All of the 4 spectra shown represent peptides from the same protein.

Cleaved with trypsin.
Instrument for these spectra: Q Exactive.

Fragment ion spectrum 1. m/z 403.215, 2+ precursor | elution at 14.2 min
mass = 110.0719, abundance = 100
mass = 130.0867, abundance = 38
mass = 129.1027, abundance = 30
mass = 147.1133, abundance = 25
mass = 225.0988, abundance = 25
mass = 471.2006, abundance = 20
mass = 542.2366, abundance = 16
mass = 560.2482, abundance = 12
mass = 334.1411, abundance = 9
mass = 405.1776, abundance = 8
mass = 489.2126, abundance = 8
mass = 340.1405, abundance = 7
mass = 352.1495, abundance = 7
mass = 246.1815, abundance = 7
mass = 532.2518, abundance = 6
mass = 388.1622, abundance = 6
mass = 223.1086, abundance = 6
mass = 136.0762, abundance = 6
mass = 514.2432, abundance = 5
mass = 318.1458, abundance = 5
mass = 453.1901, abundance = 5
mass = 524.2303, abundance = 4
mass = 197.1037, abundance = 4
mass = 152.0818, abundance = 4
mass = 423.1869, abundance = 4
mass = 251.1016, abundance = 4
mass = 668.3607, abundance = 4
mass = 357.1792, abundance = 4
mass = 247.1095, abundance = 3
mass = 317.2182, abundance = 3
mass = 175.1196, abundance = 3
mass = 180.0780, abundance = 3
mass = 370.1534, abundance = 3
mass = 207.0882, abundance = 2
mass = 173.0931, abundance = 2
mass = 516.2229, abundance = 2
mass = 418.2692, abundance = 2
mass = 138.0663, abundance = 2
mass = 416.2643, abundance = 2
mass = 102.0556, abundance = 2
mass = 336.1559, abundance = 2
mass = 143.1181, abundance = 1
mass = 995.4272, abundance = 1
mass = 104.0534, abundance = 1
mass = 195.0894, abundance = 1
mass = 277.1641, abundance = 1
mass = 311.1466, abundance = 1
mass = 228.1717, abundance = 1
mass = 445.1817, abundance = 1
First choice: HSYTAVK (confidence 0.99)
Ion assignments:
immonium H: 110.07
y1-NH3: 130.09
y1-H2O: 129.10
y1: 147.11
b2: 225.10
b4-H2O: 471.20
b5-H2O: 542.24
b5: 560.25
internal-SYT-H2O: 334.14
b4: 489.21
internal-SYT: 352.15
y2: 246.18
a5: 532.25
b3: 388.16
internal-SY-CO: 223.11
immonium Y: 136.08
internal-YTA-H2O: 318.15
a2: 197.10
internal-SYTA: 423.19
internal-SY: 251.10
y6: 668.36
y3: 317.22
b3-H2O: 370.15
b2-H2O: 207.09
internal-TA: 173.09
y4: 418.27
internal-YTA: 336.16
y2-H2O: 228.17

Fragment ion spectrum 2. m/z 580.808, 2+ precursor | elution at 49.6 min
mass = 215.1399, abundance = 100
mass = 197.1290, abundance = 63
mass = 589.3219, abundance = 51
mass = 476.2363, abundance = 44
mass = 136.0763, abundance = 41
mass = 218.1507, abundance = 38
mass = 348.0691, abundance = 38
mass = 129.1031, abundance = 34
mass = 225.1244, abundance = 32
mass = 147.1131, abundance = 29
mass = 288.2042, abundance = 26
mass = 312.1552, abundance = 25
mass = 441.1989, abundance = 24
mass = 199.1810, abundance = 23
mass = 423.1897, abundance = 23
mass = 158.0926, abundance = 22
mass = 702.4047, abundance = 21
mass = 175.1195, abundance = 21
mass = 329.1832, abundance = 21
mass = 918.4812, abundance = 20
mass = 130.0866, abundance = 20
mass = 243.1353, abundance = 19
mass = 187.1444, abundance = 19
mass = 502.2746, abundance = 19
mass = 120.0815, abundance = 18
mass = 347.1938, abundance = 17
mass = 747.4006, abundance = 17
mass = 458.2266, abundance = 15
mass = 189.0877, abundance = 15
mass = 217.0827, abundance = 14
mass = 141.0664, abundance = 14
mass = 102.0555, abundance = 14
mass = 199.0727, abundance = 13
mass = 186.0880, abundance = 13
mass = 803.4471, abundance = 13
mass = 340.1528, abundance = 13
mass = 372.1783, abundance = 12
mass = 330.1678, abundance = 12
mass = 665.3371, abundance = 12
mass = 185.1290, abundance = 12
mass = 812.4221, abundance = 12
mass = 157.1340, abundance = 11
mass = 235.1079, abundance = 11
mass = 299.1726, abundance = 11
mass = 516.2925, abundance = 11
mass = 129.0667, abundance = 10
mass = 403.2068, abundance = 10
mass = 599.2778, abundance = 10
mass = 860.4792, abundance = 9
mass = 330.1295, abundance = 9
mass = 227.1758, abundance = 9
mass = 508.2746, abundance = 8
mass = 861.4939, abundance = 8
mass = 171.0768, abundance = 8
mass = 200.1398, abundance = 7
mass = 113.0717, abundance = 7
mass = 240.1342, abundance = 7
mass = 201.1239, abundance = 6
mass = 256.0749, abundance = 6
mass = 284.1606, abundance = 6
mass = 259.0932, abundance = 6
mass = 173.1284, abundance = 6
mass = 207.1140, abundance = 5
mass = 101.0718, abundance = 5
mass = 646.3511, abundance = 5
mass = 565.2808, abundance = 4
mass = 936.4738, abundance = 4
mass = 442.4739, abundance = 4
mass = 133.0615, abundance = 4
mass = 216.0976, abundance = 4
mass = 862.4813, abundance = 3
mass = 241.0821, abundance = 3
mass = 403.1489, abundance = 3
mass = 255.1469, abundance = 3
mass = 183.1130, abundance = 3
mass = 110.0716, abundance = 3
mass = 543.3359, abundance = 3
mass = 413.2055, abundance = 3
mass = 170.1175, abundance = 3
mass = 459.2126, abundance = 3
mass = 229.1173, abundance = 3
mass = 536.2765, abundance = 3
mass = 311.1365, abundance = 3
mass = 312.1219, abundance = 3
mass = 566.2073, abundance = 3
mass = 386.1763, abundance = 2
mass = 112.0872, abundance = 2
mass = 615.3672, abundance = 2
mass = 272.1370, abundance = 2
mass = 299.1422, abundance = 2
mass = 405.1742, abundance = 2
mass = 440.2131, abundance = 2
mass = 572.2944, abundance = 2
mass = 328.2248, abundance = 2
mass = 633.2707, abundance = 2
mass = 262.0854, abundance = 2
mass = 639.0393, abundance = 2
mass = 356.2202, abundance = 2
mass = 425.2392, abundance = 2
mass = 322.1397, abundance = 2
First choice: ELDTLIEEAK (confidence 0.99)
Ion assignments:
a2: 215.14
y5: 589.32
y4: 476.24
y2: 218.15
y1-H2O: 129.10
b2-H2O: 225.12
y1: 147.11
b4-H2O: 441.20
internal-LI-CO: 199.18
y6: 702.40
y3-H2O: 329.18
y8: 918.48
y1-NH3: 130.09
b2: 243.14
y3: 347.19
y4-H2O: 458.23
internal-DT-CO: 189.09
internal-DT: 217.08
a1: 102.06
internal-DT-H2O: 199.07
y7: 803.45
b3-H2O: 340.15
internal-IEE: 372.18
a3: 330.17
internal-EEA: 330.13
internal-LI: 227.18
y2-H2O: 200.14
y2-NH3: 201.12
internal-EE: 259.09
internal-EE-H2O: 241.08
b4: 459.21
internal-LD: 229.12
internal-EEA-H2O: 312.12
b5: 572.29
internal-TLI: 328.22
internal-LIE: 356.22

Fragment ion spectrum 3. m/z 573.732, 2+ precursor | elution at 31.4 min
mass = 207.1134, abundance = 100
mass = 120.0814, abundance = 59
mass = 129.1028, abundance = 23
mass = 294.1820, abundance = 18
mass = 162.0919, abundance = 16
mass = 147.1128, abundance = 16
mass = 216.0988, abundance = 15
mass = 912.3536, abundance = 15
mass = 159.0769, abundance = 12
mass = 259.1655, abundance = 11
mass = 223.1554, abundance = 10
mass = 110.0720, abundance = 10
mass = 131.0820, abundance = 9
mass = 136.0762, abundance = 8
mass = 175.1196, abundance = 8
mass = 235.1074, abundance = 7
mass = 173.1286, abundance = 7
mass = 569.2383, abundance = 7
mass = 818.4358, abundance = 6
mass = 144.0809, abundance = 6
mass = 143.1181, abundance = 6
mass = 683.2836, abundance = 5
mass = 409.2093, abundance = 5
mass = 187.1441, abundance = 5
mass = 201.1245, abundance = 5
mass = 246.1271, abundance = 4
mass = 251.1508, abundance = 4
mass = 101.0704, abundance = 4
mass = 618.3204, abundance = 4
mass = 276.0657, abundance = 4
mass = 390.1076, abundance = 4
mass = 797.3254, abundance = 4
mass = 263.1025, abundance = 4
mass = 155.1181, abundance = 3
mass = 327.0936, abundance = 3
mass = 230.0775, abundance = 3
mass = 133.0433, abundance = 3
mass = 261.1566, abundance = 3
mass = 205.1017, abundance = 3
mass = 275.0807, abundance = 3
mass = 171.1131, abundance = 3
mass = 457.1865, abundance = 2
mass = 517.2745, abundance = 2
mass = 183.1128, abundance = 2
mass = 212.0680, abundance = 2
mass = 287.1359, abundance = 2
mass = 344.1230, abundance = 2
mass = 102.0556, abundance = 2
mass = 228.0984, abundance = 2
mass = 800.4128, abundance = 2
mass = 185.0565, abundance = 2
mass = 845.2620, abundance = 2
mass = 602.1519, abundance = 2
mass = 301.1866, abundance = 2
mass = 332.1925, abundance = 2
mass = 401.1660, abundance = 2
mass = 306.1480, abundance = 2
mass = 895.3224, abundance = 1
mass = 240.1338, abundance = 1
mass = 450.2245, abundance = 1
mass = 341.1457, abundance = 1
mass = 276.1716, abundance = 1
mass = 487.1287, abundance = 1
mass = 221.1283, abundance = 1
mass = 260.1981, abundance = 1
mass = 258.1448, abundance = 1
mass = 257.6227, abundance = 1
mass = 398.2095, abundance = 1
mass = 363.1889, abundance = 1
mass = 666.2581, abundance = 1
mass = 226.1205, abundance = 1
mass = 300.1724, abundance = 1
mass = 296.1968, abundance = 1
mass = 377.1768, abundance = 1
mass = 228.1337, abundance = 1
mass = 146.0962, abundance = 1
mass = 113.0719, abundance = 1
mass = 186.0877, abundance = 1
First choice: SFDNNC(+57.02)DFK (confidence 0.99)
Ion assignments:
a2: 207.11
immonium F: 120.08
y1-H2O: 129.10
y2: 294.18
y1: 147.11
y7: 912.35
b2: 235.11
y4: 569.24
y5: 683.28
y3: 409.21
internal-C(+57.02)D: 276.07
internal-NC(+57.02)D: 390.11
y6: 797.33
internal-FD: 263.10
internal-DN: 230.08
immonium C(cam): 133.04
internal-NC(+57.02): 275.08
internal-DNN: 344.12
y7-NH3: 895.32
y2-H2O: 276.17
y5-NH3: 666.26

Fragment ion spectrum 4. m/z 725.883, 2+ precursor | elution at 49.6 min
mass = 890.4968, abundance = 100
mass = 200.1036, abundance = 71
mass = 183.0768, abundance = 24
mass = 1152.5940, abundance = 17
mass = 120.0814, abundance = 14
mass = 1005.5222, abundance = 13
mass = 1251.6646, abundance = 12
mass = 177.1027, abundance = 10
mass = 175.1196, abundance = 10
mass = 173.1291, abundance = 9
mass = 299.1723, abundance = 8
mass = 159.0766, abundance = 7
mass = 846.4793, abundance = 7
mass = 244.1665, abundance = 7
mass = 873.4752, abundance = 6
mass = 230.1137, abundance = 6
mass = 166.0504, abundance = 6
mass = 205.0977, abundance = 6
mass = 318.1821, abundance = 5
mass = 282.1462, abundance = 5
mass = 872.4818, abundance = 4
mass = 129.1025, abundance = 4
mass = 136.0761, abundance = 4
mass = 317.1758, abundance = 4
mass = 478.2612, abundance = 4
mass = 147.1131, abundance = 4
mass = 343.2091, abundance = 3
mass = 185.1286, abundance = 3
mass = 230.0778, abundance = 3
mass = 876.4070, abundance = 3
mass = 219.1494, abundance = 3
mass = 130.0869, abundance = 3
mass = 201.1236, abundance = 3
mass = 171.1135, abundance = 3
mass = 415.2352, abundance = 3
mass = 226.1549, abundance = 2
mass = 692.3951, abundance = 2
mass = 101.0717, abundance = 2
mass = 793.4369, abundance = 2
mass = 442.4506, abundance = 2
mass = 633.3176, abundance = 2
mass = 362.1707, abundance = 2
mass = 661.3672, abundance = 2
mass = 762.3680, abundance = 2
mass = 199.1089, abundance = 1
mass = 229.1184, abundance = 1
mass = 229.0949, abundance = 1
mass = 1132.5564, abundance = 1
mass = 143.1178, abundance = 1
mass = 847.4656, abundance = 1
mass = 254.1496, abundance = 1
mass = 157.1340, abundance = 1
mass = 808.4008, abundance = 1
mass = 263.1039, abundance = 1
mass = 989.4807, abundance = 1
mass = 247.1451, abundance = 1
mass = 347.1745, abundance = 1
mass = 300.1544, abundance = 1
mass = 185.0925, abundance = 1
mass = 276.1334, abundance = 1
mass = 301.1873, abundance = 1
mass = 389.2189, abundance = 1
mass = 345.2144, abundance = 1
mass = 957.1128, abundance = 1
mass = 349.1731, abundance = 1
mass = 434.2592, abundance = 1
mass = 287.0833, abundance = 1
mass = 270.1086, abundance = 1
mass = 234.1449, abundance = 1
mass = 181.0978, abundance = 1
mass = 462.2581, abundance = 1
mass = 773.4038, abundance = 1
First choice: AQVFDPTTITTTR (confidence 0.99)
Ion assignments:
y8: 890.50
b2: 200.10
b2-NH3: 183.08
y10: 1152.59
immonium F: 120.08
y9: 1005.52
y11: 1251.66
y1: 175.12
b3: 299.17
y8-NH3: 873.48
b3-NH3: 282.15
y8-H2O: 872.48
y4: 478.26
internal-VF-CO: 219.15
internal-PT-CO: 171.11
y6: 692.40
immonium Q: 101.07
y7: 793.44
internal-VFD: 362.17
internal-PT: 199.11
internal-FD: 263.10
internal-VF: 247.15
internal-PTT: 300.15
internal-PT-H2O: 181.10
Looks chimeric with: GFIAALDQSGGSTPK (2+, m/z 724.88): y1 147.11, b2 205.10, y2 244.17, b3 318.18, y3 345.21, b4 389.22, y7 633.32, y9 876.41

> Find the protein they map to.
Transcription elongation factor GreA (greA, A0AA87NKW6, Treponema medium).

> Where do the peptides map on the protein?
ELDTLIEEAK (33-42), HSYTAVK (183-189), SFDNNCDFK (389-397), AQVFDPTTITTTR (805-817).

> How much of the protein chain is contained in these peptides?
39 out of 892 residues (4%).